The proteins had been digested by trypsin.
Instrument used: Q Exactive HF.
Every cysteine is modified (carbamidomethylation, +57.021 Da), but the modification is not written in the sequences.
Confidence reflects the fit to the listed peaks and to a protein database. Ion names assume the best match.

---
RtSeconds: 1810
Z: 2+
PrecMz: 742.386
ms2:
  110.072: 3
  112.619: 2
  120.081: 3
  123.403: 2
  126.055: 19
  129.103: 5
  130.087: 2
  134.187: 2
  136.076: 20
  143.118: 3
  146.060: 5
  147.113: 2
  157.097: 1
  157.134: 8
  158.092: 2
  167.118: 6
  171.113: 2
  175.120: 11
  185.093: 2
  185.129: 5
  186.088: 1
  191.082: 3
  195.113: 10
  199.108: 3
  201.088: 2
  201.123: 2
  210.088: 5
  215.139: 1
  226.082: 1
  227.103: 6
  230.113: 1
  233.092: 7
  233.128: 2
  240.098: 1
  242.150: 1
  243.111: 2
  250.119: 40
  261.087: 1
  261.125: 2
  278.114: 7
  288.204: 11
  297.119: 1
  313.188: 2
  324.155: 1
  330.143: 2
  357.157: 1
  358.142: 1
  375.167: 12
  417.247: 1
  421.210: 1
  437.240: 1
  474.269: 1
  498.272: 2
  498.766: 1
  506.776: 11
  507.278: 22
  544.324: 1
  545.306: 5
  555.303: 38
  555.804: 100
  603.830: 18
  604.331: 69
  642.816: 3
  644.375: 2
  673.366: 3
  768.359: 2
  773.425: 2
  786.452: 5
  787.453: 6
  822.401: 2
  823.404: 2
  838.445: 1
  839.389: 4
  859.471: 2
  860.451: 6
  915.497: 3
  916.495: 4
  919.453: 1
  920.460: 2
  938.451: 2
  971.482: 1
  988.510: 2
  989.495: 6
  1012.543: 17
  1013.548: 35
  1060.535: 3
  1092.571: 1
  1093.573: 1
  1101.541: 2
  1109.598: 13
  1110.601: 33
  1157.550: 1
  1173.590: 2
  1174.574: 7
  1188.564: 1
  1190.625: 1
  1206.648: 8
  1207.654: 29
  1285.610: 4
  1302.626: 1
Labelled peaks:
y1 175.120
y2 288.204
y3 417.247
y4 545.306
y5 673.366
y6 786.452
y7 915.497
y8 1012.543
y8^2+ 506.776
y9 1109.598
y9^2+ 555.303
y10 1206.648
y10^2+ 603.830
b2 278.114
b3 375.167
y1-17 158.092
y9-17 1092.571
b2-17 261.087
b3-18 357.157
b3-17 358.142
a2 250.119
int. PPE 324.155
int. PPPE 421.210
int. PPEL 437.240
imm Y 136.076
y9-17 isotope 1093.573
Candidate sequences:
#1 NYPPPELQQELR [99%]
Modified residues: none
Molecular formula: C66H102N18O21
Intensity explained: 32%
Bond coverage: 10 of 11
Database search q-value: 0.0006
Measured neutral mass: 1482.757 Da
Residues whose order the peaks leave open: N1-Y2